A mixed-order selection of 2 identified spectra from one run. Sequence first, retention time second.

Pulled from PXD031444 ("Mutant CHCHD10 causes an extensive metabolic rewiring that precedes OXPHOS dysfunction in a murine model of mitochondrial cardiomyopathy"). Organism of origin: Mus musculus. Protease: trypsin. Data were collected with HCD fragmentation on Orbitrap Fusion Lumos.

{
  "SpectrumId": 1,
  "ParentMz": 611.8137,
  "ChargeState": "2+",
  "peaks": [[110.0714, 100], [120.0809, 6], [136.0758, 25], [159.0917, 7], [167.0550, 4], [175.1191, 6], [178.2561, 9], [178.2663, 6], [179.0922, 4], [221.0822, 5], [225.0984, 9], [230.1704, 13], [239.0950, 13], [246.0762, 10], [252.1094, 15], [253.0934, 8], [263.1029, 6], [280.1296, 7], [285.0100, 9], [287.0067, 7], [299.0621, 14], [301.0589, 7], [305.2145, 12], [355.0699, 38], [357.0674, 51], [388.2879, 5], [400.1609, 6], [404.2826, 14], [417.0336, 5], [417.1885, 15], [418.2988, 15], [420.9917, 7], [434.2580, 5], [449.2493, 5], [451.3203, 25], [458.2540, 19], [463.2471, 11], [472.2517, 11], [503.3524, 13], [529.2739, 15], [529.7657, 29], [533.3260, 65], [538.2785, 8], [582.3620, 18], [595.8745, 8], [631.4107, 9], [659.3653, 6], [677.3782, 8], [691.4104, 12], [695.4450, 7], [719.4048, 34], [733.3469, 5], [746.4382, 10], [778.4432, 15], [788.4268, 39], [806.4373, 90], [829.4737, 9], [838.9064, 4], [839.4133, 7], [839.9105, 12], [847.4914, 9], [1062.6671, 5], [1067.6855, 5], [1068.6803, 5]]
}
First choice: [TMTpro]-LDWSHNF
ID confidence: secure
Fragment assignments: imm H 110.07 | imm F 120.08 | imm W 159.09 | int SH 225.10 | int HN 252.11 | y2-17 263.10 | y2 280.13 | cleaved tag 305.21 | y3-17 400.16 | y3 417.19 | b1 418.30 | b5-18^2 463.25 | b5^2 472.25 | b6^2 529.27 | b2 533.33 | a3 691.41 | b3 719.40 | a4 778.44 | b4-18 788.43 | b4 806.44
RT: 65.3 min

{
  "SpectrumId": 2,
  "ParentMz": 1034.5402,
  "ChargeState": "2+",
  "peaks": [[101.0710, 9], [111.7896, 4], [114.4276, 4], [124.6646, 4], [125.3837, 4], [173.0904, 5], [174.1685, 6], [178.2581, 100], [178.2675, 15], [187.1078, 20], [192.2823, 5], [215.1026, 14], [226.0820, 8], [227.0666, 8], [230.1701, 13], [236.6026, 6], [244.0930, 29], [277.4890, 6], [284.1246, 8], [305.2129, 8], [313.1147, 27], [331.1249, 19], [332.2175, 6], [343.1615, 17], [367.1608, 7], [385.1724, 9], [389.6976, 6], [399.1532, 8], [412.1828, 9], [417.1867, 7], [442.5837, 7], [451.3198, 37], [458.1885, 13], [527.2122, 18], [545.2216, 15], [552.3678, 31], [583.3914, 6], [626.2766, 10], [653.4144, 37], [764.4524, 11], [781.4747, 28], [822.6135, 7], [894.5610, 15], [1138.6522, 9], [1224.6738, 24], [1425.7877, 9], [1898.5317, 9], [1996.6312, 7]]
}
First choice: DVQDSVTVSNEIQTTK[TMTpro]
ID confidence: secure
Fragment assignments: imm Q 101.07 | a2 187.11 | b2 215.10 | int QD 244.09 | cleaved tag 305.21 | int QDS-18 313.11 | int QDS 331.12 | b3 343.16 | y1 451.32 | b4 458.19 | b5-18 527.21 | b5 545.22 | y2 552.37 | b6-18 626.28 | y3 653.41 | y4-17 764.45 | y4 781.47 | y5 894.56 | y8 1224.67
RT: 44.3 min